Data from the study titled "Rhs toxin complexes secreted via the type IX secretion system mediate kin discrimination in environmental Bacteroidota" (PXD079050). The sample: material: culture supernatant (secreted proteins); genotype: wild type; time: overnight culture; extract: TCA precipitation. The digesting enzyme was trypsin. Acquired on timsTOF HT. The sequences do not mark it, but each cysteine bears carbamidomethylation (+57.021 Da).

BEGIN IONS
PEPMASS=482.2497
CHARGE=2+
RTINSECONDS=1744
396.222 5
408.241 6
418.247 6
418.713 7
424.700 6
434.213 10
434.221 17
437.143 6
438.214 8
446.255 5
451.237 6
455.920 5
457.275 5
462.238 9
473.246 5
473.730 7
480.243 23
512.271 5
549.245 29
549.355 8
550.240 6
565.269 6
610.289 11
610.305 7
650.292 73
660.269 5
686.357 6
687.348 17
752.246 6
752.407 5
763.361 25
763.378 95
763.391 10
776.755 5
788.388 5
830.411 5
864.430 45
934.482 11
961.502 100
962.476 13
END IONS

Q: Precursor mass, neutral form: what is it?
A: M = (m/z − 1.00728) × 2 = 962.485 Da.

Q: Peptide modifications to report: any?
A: No modification to report.

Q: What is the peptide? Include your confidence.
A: VTITDMAGR
Reliability: 99%
Could also be: -

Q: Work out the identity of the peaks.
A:
ion	m/z
y7	763.378
y6	650.292
y8	864.430
y5	549.245
y4	434.221
prec-NH3++	473.730
b5-H2O	512.271
prec-H2O++	473.246

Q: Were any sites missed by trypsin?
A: The peptide contains none.

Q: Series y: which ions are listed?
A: y4, y5, y6, y7 and y8.